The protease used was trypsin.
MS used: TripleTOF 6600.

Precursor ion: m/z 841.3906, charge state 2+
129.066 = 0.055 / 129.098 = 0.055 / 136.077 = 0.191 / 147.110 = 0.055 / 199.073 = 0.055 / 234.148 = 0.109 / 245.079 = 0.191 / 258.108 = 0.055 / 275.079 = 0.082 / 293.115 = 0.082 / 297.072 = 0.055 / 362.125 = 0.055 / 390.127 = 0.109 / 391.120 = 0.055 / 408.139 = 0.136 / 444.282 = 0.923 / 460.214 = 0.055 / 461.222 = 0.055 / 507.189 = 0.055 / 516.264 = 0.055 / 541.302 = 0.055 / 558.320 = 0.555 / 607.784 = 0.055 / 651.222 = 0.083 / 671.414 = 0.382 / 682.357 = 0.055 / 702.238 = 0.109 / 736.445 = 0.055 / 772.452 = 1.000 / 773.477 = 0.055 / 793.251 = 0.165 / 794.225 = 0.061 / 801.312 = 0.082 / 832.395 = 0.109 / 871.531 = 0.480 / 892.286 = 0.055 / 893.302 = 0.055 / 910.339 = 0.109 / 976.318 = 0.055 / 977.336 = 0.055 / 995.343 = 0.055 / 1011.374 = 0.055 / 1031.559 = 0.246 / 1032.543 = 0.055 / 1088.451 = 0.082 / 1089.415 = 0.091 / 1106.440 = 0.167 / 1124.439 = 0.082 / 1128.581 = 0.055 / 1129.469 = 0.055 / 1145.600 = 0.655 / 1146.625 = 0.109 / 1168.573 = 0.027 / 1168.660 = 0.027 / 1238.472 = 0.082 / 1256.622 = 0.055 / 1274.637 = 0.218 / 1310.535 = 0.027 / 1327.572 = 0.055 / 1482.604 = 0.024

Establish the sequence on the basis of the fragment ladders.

The neutral mass of the precursor (m/z 841.3906, 2+) is 1680.767 Da.

y ions read from the C-terminal end; the starting point is water plus a proton (19.018):
y1 147.110: +128.092 = K
y2 234.148: +87.038 = S
y4 444.282: +210.134 = perhaps L/I + P (order unknown)
y5 558.320: +114.038 = N
y6 671.414: +113.094 = L/I
y7 772.452: +101.038 = T
y8 871.531: +99.079 = V
y9 1031.559: +160.028 = C(+57.02)
y10 1145.600: +114.041 = N
y11 1274.637: +129.037 = E
Whole peptide (MH+) minus the last y ion: 407.14 = an unread stretch

The b series is read from the N-terminus and starts from a proton (1.007):
b2 245.079: +244.072 = perhaps D + E, or M(+15.99) + P (order unknown)
b3 408.139: +163.060 = Y
b5 651.222: +243.083 = perhaps D + Q, or E + N, or G + W (order unknown)
b7 910.339: +259.117 = perhaps C(+57.02) + V, or K + M, or M + Q (order unknown)
b8 1011.374: +101.035 = T
b9 1124.439: +113.065 = L/I

So far the sequence reads [gap 244.072]YENC[+57.0215]VTLN[gap 210.134]SK, with masses in place of the unread parts. Each L may be isoleucine.

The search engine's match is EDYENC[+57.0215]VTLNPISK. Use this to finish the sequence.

The gap of 244.072 is ED, calculated 244.070.
The gap of 210.134 is PI, calculated 210.137.
The whole peptide comes to 1680.767 Da, against 1680.767 measured.

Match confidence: very high, 99%
Labelled peaks:
772.452: y7
444.282: y4
1145.600: y10
558.320: y5
871.531: y8
671.414: y6
1031.559: y9
1274.637: y11
136.077: Y immonium
245.079: b2
1106.440: b9-H2O
793.251: b6-H2O
408.139: b3
234.148: y2
390.127: b3-H2O
832.395: prec-H2O++
910.339: b7
651.222: b5
275.079: int(NC[+57.0215])
293.115: int(YE)
1124.439: b9
794.225: b6-NH3
147.110: y1
541.302: y5-NH3
893.302: b7-NH3
1011.374: b8
1128.581: y10-NH3
1256.622: y11-H2O